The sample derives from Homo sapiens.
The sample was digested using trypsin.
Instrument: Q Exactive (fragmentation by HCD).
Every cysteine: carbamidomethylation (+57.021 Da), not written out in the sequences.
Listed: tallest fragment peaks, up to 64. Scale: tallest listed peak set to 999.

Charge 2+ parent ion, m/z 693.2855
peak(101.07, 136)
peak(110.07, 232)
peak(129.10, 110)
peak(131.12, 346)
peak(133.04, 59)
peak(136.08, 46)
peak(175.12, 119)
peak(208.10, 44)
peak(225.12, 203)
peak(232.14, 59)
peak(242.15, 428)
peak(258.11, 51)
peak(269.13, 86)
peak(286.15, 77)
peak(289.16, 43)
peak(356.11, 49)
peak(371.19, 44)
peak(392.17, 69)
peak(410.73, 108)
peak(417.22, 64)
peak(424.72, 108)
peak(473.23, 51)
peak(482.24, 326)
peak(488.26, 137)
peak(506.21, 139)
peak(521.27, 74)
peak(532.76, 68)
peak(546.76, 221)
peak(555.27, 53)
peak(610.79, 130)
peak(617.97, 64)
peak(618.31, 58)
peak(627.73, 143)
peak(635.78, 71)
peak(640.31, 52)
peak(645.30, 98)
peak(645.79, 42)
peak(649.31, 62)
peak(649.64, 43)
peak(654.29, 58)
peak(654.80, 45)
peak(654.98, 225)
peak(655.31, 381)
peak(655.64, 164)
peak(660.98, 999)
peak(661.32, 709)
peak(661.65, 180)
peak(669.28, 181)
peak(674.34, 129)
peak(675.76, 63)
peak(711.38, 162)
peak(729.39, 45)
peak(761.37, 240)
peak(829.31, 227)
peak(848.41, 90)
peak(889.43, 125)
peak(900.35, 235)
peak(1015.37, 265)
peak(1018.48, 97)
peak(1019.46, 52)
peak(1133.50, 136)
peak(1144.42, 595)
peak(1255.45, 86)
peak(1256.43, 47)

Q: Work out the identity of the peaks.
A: y1 +R = 175.12 | y2 +G = 232.14 | y3 +C = 392.17 | y4 +N = 506.21 | y5 +Y = 669.28 | y6 +C = 829.31 | y7 +A = 900.35 | y8 +D = 1015.37 | y9 +E = 1144.42 | b2 +LQ = 242.15 | b3 +E = 371.19 | y10-17 = 1255.45 | y10-18^2 = 627.73 | b2-17 = 225.12 | Q immonium = 101.07 | C(cam) immonium = 133.04 | Y immonium = 136.08

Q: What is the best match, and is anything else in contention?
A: LQEDACYNCGR
Confidence: high, 99%

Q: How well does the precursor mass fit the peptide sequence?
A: m/z (calc) = 693.2823; error = +4.7 ppm.

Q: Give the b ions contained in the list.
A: b2 and b3.

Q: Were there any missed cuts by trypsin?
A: None present.

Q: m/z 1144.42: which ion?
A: The signal at m/z 1144.42 is annotated y9: the last 9 residues (EDACYNCGR), charge 1+.